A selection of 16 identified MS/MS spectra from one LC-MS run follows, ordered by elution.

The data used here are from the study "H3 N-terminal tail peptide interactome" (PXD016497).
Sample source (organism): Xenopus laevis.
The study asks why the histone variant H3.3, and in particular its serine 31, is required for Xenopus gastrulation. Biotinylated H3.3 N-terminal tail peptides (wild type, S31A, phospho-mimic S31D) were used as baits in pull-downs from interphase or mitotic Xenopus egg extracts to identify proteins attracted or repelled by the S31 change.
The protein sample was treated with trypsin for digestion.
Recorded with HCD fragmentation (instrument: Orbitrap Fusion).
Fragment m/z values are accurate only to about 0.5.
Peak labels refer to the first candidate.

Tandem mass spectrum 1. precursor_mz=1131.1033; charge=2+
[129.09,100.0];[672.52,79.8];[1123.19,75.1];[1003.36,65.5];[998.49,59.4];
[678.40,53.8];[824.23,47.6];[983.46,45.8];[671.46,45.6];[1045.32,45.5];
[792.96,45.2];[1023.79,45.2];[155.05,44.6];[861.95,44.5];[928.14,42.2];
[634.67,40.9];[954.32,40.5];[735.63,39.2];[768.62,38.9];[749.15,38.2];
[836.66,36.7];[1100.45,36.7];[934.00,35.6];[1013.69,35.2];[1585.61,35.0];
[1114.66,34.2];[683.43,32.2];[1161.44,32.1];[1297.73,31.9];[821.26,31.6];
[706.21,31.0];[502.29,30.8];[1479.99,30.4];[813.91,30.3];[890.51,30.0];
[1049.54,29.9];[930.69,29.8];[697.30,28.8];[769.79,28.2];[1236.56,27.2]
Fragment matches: 129.09 y1-H2O+, 155.05 b2+, 502.29 y4+, 678.40 b7+, 735.63 b8+, 1003.36 b12+, 1049.54 b22-NH3++ or b22-H2O++, 1100.45 y9+, 1161.44 b14+
Likeliest peptide: GPLKPNAGPGGGGTQTQQINQLK [90%]
Chemical formula: C96H161N31O32 | Error: -0.2 ppm | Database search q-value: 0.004 | From protein: RNA helicase (ddx6.S, A0A310UBP8) | Taxon: Xenopus laevis

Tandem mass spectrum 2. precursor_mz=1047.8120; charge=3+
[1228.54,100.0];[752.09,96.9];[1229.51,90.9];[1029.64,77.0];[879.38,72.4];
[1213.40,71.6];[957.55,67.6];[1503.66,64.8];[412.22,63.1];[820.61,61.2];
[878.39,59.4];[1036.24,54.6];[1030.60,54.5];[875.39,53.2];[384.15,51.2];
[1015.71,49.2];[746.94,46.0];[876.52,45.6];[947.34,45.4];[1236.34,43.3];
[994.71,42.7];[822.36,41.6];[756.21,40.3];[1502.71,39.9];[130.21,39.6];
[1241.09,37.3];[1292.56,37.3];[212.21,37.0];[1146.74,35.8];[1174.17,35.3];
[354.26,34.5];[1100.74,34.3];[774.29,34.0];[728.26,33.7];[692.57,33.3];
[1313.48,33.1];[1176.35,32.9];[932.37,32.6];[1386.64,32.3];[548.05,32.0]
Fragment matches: 752.09 y14++, 756.21 b14++, 774.29 b6+, 820.61 b15++, 822.36 y8+, 875.39 b7+, 957.55 y18++, 1228.54 b11+, 1229.51 b11+ M+1, 1292.56 y12+, 1313.48 y25++, 1502.71 y14+
Likeliest peptide: FPDREETPQGAPNAEPLVQENGDEGTESK [90%]
Chemical formula: C131H201N37O53 | Error: -0.9 ppm | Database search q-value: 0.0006 | From protein: Vigilin (hdlbp.S, A0A1L8G4G8) | Taxon: Xenopus laevis

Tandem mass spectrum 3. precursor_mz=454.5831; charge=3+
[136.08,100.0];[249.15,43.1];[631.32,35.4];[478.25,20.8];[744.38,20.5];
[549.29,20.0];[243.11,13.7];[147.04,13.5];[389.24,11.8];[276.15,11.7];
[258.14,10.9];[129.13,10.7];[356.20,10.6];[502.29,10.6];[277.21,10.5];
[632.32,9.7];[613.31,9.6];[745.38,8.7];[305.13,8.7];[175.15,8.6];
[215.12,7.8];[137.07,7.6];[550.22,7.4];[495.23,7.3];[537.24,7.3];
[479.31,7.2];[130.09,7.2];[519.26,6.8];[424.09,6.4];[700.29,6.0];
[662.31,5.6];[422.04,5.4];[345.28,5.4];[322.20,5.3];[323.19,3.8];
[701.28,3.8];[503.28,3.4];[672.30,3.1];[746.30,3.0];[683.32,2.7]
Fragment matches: 136.08 imm. Y, 175.15 y1+, 305.13 b3-H2O+ or y2-NH3+, 322.20 y2+, 424.09 b4+, 478.25 y4+, 479.31 y4+ M+1, 519.26 b5-H2O+, 537.24 b5+, 549.29 y5+, 550.22 y5+ M+1, 662.31 y6+, 683.32 b6-NH3+, 700.29 b6+
Likeliest peptide: NAHTLYLAGVFR [99%]
Chemical formula: C63H96N18O16 | Error: +1.7 ppm | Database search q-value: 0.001 | From protein: Coatomer subunit gamma (copg1.S, A0A974HM99) | Taxon: Xenopus laevis

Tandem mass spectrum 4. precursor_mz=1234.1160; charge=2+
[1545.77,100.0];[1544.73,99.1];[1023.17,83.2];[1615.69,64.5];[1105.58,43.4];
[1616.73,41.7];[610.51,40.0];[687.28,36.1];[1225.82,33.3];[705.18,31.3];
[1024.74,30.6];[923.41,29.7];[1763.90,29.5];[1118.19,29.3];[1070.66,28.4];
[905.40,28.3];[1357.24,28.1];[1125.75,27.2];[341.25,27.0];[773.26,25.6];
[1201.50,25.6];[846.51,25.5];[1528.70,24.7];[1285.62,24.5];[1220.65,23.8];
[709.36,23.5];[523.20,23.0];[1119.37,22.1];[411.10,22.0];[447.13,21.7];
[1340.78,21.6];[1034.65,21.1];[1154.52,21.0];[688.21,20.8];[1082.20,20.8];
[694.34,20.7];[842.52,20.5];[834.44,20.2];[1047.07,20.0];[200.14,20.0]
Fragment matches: 200.14 b3+, 411.10 b5-H2O+, 610.51 y5+, 687.28 b7-H2O+, 705.18 b7+, 709.36 y6+, 773.26 y13++, 834.44 b8-H2O+, 846.51 y7+, 905.40 b9-H2O+, 923.41 b9+, 1070.66 y18++, 1105.58 y9+, 1125.75 y19-H2O++, 1220.65 y10+, 1544.73 y13+, 1545.77 y13+ M+1, 1615.69 y14+, 1616.73 y14+ M+1
Likeliest peptide: AGAQTEFFAPNIDQMHVVNHIK [90%]
Chemical formula: C110H167N31O32S | Error: +2.4 ppm | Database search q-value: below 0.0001 | From protein: DJ-1/PfpI domain-containing protein (XELAEV_18038698mg, A0A974C6H4) | Taxon: Xenopus laevis

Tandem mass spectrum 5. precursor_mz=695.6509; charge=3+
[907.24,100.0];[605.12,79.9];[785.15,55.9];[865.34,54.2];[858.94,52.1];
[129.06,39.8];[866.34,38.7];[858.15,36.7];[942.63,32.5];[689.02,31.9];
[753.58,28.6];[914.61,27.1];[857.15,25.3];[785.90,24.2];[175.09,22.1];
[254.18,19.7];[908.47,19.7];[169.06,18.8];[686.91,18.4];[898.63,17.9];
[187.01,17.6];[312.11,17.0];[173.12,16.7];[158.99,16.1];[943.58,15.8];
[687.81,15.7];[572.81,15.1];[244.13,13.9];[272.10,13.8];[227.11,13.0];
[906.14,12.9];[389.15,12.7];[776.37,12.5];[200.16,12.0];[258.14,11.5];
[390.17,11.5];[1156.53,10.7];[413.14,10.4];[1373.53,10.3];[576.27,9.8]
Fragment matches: 129.06 b2+, 158.99 imm. W, 175.09 y1+, 187.01 b4++, 258.14 b3+, 686.91 y10++, 776.37 y12-NH3++ or y12-H2O++, 785.15 y12++, 857.15 y14++, 865.34 y6+, 866.34 y6+ M+1, 914.61 y15++, 1156.53 y8+
Likeliest peptide: AGEDGSPVDTYKPMWFER [90%]
Chemical formula: C93H133N23O30S | Error: -0.0 ppm | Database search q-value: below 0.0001

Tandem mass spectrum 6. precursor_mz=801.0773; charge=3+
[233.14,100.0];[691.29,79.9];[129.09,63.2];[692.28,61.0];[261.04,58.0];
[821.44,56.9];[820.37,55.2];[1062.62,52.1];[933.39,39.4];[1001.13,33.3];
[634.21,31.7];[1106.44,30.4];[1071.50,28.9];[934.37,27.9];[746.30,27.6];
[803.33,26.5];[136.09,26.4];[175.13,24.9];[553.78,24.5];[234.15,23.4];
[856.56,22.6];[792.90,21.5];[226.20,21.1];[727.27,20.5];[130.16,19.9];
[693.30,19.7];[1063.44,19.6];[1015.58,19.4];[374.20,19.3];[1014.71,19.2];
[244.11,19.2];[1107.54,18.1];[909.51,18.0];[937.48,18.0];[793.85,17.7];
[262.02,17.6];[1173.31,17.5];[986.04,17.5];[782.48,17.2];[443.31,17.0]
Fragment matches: 136.09 imm. Y, 175.13 y1+, 233.14 a2+, 261.04 b2+, 374.20 b3+, 634.21 y5+, 691.29 y6+, 782.48 b13-H2O++, 803.33 y7-NH3+, 820.37 y7+, 933.39 y8+, 934.37 y8+ M+1, 1014.71 y17++, 1062.62 y9+, 1063.44 y9+ M+1, 1071.50 y18++
Likeliest peptide: FLLTQLHQETQELEGPQAYR [90%]
Chemical formula: C107H165N29O34 | Error: +1.1 ppm | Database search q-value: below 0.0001

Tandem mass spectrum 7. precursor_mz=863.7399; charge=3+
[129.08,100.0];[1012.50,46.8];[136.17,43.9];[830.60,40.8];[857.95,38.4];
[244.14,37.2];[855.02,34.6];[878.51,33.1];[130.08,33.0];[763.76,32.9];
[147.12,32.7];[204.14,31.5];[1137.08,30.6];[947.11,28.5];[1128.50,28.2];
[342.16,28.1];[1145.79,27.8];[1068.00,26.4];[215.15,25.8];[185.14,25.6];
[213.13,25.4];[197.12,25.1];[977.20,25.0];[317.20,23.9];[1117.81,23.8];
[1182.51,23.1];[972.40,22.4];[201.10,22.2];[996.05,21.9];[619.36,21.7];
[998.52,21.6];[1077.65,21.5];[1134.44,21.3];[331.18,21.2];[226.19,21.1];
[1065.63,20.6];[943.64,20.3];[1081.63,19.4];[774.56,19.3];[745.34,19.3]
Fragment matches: 129.08 y1-H2O+, 147.12 y1+, 201.10 b2+, 204.14 y2+, 317.20 y3+, 857.95 precursor-H2O+++, 977.20 y17++, 1012.50 y18++, 1068.00 y19-H2O++, 1137.08 b20++, 1145.79 y20++
Likeliest peptide: EAVHEAWAEDVDSRVNFAMDIGK [90%]
Chemical formula: C112H169N31O38S | Error: +0.5 ppm | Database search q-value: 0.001

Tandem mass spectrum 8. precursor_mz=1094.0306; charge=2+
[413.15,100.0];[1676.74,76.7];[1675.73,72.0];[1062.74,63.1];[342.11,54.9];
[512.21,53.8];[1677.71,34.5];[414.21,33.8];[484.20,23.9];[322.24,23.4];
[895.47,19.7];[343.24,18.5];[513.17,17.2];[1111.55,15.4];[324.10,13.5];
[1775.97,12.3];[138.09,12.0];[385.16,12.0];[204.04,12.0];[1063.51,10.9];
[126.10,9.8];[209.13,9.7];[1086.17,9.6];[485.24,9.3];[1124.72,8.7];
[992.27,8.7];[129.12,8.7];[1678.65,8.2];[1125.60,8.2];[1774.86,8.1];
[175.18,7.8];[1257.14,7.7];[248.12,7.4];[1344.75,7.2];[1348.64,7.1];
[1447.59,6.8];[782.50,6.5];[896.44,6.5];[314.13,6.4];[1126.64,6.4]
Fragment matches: 175.18 y1+, 314.13 a3+, 322.24 y2+, 324.10 b3-H2O+, 342.11 b3+, 385.16 a4+, 413.15 b4+, 414.21 b4+ M+1, 484.20 a5+, 512.21 b5+, 513.17 b5+ M+1, 992.27 y17++, 1344.75 y11+, 1675.73 y14+, 1676.74 y14+ M+1, 1774.86 y15+
Likeliest peptide: GFHAVPFSSTVYIEQSDFR [90%]
Chemical formula: C101H143N25O30 | Error: +1.5 ppm | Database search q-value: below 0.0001

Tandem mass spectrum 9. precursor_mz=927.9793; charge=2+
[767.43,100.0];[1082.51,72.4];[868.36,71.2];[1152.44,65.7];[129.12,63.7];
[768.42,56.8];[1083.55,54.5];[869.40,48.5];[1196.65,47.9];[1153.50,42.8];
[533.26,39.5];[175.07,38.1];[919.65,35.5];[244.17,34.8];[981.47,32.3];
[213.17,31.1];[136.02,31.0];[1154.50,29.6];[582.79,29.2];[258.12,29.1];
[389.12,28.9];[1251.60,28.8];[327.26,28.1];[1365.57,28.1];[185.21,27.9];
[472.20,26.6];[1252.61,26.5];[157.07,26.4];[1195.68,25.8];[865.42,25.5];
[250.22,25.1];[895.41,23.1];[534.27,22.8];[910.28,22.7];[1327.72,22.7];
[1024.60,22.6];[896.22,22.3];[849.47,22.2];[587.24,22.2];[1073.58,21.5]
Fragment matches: 129.12 a2+, 157.07 b2+, 175.07 y1+, 533.26 y4+, 767.43 y6+, 768.42 y6+ M+1, 868.36 y7+, 869.40 y7+ M+1, 981.47 y8+, 1082.51 y9+, 1083.55 y9+ M+1, 1195.68 y10+
Likeliest peptide: GVIDGSMLTITPHPNFR [99%]
Chemical formula: C82H131N23O24S | Error: -0.9 ppm | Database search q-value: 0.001 | From protein: Midasin (XELAEV_18027277mg, A0A974HJW6) | Taxon: Xenopus laevis

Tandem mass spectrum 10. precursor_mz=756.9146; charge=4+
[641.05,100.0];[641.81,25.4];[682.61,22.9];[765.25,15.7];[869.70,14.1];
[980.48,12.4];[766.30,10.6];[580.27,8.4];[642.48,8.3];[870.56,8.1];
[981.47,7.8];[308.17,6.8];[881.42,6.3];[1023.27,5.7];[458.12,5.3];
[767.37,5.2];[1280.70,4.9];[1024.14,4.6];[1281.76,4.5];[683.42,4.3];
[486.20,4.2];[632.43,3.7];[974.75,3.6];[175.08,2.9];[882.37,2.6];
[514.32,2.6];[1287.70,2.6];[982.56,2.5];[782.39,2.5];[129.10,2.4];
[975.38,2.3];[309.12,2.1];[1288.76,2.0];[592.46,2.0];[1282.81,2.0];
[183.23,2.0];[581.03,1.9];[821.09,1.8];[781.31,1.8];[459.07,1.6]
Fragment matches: 175.08 y1+, 514.32 y4+, 580.27 y15+++, 592.46 y10++, 641.05 y11++, 682.61 y18+++, 765.25 b8-NH3+, 782.39 b8+, 869.70 y15++, 881.42 b9+, 882.37 b9+ M+1, 974.75 y17++, 980.48 b10+, 981.47 b10+ M+1, 1023.27 y18++, 1280.70 y11+, 1281.76 y11+ M+1, 1287.70 b13+, 1288.76 b13+ M+1
Likeliest peptide: AKPSSVDPVVPPIPMNDPPPGFRDILLR [90%]
Chemical formula: C138H222N36O38S | Error: +0.9 ppm | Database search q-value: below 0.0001 | From protein: Pyruvate carboxylase (LOC108715122, A0A1L8GCZ4) | Taxon: Xenopus laevis

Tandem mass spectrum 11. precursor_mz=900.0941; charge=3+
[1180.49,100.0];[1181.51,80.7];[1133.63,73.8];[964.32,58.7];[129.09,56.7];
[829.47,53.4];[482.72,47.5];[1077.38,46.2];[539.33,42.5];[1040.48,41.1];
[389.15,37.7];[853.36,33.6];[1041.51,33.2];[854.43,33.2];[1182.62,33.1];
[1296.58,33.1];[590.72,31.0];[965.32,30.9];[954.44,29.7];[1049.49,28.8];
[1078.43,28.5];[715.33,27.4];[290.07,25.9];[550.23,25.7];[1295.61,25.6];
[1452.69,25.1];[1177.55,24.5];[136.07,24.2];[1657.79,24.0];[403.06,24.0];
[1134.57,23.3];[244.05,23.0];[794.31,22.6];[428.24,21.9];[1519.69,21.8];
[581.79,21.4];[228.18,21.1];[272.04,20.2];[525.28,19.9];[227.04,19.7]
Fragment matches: 272.04 y2-NH3+, 403.06 y4+, 482.72 b8++, 539.33 b9++, 550.23 y5+, 590.72 y11++, 853.36 y8+, 954.44 y9+, 964.32 b8+, 965.32 b8+ M+1, 1049.49 a9+, 1077.38 b9+, 1078.43 b9+ M+1, 1180.49 y11+, 1181.51 y11+ M+1, 1295.61 y12+
Likeliest peptide: NMRDEGFNIVAGVDPETGFVFGGNR [90%]
Chemical formula: C117H176N34O38S | Error: -0.0 ppm | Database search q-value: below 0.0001

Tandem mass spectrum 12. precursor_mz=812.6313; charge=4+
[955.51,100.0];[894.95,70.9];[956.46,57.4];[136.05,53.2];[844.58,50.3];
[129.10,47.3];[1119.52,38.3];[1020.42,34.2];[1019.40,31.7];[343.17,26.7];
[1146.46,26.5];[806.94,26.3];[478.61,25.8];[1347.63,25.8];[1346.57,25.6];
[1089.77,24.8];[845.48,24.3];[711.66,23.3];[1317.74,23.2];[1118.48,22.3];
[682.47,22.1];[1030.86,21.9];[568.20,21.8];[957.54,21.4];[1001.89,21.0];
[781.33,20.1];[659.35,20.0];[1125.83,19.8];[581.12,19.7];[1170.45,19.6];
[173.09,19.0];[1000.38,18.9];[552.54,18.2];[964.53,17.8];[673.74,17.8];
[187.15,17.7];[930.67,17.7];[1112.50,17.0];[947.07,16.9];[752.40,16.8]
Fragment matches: 343.17 y3+, 659.35 y12++, 673.74 b11++, 781.33 b13++, 806.94 y16-H2O++, 844.58 y17++, 894.95 y18++, 955.51 y9+, 956.46 y9+ M+1, 1019.40 b8+, 1118.48 b9+, 1170.45 y11+, 1317.74 y12+, 1346.57 b11+, 1347.63 b11+ M+1
Likeliest peptide: KPWDDFDDVLDLTGGAGQFSQPFSGSHPAR [90%]
Chemical formula: C145H207N39O47 | Error: -1.4 ppm | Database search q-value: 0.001

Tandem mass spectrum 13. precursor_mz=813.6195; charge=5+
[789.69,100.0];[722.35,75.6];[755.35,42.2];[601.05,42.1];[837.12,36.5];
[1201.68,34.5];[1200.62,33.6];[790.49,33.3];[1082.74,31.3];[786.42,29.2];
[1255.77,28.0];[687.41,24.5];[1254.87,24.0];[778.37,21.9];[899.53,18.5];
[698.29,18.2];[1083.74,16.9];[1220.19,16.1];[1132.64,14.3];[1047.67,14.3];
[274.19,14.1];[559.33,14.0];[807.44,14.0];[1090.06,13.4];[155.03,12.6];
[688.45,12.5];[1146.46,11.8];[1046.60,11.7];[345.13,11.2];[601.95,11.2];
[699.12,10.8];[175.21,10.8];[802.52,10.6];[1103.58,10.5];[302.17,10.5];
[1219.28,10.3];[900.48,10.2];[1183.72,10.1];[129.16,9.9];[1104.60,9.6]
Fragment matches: 155.03 b2-H2O+, 175.21 y1+, 274.19 y2+, 345.13 y3+, 559.33 y5+, 601.05 y11++, 687.41 y6+, 688.45 y6+ M+1, 698.29 b13++ or b20+++, 722.35 b21+++, 755.35 b22+++, 786.42 y7+, 789.69 b23+++, 837.12 b25+++, 899.53 y8+, 900.48 y8+ M+1, 1046.60 y9+, 1082.74 b21++, 1103.58 y10+, 1183.72 b23++, 1200.62 y11+, 1219.28 b24++, 1254.87 b25++
Likeliest peptide: ATGGHIITVEDHYREGGIGEAVCAAVAGEPGFIVQTLAVR [90%]
Chemical formula: C178H283N51O56S | Error: +0.6 ppm | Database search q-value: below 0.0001 | From protein: transketolase (tktl2.L, Q9I8J7) | Taxon: Xenopus laevis

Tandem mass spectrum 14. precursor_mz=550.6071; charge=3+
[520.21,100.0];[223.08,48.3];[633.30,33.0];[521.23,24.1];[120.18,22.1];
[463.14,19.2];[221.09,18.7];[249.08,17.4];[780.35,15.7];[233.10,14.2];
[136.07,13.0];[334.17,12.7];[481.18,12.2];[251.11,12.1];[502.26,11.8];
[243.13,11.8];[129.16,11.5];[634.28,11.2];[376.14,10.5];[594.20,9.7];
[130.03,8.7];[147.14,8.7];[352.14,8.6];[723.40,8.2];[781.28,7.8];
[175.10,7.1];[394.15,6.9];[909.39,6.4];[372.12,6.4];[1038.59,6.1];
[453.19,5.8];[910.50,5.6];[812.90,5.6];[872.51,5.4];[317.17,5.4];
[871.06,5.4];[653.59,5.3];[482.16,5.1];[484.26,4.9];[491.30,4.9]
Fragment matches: 136.07 imm. Y, 147.14 y1+, 223.08 a2+, 233.10 b2-H2O+, 251.11 b2+, 317.17 y6++, 334.17 b3-H2O+, 352.14 b3+, 376.14 y3+, 463.14 y4+, 481.18 b4-H2O+, 482.16 b4-H2O+ M+1, 502.26 y5-H2O+, 520.21 y5+, 521.23 y5+ M+1, 594.20 b5-H2O+ or b10++, 633.30 y6+, 634.28 y6+ M+1, 780.35 y7+, 781.28 y7+ M+1, 909.39 y8+, 1038.59 y9+
Likeliest peptide: SYTFLEEFLGSTQK [99%]
Chemical formula: C76H112N16O25 | Error: +0.6 ppm | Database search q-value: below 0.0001 | From protein: Leukocyte elastase inhibitor (serpinb6.L, Q7SYX2) | Taxon: Xenopus laevis

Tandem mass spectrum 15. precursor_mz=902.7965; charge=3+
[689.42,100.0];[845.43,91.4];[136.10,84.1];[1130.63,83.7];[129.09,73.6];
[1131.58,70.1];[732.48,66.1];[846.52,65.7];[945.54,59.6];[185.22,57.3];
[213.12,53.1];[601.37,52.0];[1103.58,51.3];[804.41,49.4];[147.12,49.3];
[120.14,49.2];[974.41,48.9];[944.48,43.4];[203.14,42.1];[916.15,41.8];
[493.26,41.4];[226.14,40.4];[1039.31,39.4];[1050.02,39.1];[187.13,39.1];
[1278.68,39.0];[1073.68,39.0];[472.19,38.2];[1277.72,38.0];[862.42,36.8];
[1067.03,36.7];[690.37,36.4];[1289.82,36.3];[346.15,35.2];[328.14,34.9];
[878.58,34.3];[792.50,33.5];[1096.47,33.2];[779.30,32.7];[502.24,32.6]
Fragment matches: 120.14 imm. F, 129.09 y1-H2O+, 136.10 imm. Y, 147.12 y1+, 203.14 b2+, 502.24 y4+, 601.37 y5+, 732.48 y6+, 792.50 y20+++, 845.43 y7+, 944.48 y8+, 1067.03 y18++, 1073.68 y9+, 1130.63 y10+, 1131.58 y10+ M+1, 1277.72 y11+
Likeliest peptide: TTEQDLKDYFSTFGEVIMVQVKK [99%]
Chemical formula: C122H192N28O39S | Error: +2.0 ppm | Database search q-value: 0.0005

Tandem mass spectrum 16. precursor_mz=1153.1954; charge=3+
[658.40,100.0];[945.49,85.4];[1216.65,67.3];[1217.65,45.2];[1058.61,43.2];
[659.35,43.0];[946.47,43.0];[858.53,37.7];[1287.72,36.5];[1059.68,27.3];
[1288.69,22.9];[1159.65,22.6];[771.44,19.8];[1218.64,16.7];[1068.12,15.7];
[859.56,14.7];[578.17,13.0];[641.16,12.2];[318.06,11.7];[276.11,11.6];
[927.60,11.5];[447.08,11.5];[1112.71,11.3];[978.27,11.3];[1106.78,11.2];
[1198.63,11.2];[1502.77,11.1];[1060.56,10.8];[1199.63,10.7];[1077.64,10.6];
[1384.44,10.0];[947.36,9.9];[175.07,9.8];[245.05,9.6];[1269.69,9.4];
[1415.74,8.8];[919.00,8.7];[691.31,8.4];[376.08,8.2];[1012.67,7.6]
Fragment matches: 175.07 y1+, 276.11 y2+, 318.06 b3+, 447.08 b4+, 578.17 b5+, 658.40 y6+, 659.35 y6+ M+1, 691.31 b6+, 771.44 y7+, 858.53 y8+, 859.56 y8+ M+1, 919.00 b16-H2O++, 927.60 b16++ or y9-H2O+, 945.49 y9+, 946.47 y9+ M+1, 978.27 b17++, 1012.67 b18-H2O++, 1058.61 y10+, 1059.68 y10+ M+1, 1159.65 y11+, 1198.63 y12-H2O+, 1216.65 y12+, 1217.65 y12+ M+1, 1287.72 y13+, 1288.69 y13+ M+1, 1384.44 y26++, 1415.74 y14+, 1502.77 y15+
Likeliest peptide: SDDEMLDDFFHDQSTATSQAGTLSSIPTALTR [99%]
Chemical formula: C145H225N39O57S | Error: +0.5 ppm | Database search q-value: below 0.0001